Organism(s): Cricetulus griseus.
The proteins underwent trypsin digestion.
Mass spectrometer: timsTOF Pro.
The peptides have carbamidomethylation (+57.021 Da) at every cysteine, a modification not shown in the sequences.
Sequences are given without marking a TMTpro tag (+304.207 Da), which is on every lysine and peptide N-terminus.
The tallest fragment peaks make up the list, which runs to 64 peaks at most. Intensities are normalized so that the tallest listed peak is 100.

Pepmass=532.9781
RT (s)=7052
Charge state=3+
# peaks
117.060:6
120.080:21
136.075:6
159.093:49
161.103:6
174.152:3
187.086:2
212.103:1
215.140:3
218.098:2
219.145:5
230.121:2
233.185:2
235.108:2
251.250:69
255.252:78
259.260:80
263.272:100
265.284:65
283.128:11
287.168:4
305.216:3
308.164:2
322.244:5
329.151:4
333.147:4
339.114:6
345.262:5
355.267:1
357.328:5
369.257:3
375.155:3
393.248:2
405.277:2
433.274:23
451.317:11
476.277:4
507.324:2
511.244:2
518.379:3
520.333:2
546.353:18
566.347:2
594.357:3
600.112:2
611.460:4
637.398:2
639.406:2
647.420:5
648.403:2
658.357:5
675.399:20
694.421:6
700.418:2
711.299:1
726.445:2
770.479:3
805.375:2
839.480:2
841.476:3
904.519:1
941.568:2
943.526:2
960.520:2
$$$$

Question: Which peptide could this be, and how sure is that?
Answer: QLELDGWK (0.98)

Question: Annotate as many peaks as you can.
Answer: 451.32 y1; 637.40 y2; 694.42 y3; 433.27 b1; 546.35 b2; 675.40 b3; 960.52 b6; 904.52 y5-18; 770.48 b4-18; 405.28 a1; 159.09 immonium W; 305.22 intact tag

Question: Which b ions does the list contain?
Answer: b1, b2, b3 and b6.

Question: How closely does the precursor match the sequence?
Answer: m/z (calc) = 532.9796; error = -2.7 ppm.

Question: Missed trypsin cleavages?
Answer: None were missed.